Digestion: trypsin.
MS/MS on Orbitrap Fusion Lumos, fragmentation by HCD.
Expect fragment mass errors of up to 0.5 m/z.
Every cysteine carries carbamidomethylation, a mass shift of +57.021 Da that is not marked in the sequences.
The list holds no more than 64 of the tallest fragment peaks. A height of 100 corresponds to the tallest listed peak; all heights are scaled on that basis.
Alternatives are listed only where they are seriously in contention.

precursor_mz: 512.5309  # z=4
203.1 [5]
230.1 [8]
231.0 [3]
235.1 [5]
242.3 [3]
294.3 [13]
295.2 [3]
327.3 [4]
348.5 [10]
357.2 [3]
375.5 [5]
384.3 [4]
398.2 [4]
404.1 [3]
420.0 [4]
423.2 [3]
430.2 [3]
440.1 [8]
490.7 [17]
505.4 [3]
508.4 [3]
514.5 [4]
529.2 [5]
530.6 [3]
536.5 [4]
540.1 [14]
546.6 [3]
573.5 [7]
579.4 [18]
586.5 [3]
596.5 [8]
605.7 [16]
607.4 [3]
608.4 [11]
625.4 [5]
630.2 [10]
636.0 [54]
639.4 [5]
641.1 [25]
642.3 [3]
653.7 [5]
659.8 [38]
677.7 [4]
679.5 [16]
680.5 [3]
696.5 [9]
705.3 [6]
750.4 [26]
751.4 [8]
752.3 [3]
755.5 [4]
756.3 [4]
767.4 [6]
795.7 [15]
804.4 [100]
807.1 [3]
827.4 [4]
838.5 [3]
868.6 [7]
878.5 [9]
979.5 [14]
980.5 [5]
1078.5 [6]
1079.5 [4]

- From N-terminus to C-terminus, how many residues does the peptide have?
  Its length is 20 residues.

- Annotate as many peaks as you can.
  294.3 [y2], 440.1 [y8++], 490.7 [y9++], 540.1 [y10++], 579.4 [y16+++ or b18-H2O+++], 605.7 [y11++], 608.4 [y5], 636.0 [y18+++], 639.4 [b7], 641.1 [y12++], 659.8 [y19+++], 679.5 [y6], 680.5 [y6 isotope], 750.4 [y7], 751.4 [y7 isotope], 755.5 [y14++], 767.4 [b8], 804.4 [y15++], 838.5 [b9], 878.5 [y8], 979.5 [y9], 980.5 [y9 isotope], 1078.5 [y10], 1079.5 [y10 isotope]

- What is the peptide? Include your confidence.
  AAGLKPTQAMVTKAAGQEFK
Certainty: 0.99

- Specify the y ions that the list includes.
  y2, y5, y6, y7, y8, y9, y10, y11, y12, y14, y15, y18 and y19.

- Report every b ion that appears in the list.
  b7, b8 and b9.

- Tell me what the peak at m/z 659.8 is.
  m/z: 659.8 | Ion: y19+++ | Description: the last 19 residues (AGLKPTQAMVTKAAGQEFK), charge 3+

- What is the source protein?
  Myosin, essential light chain (mlc-3, P53014), residues 35 to 54.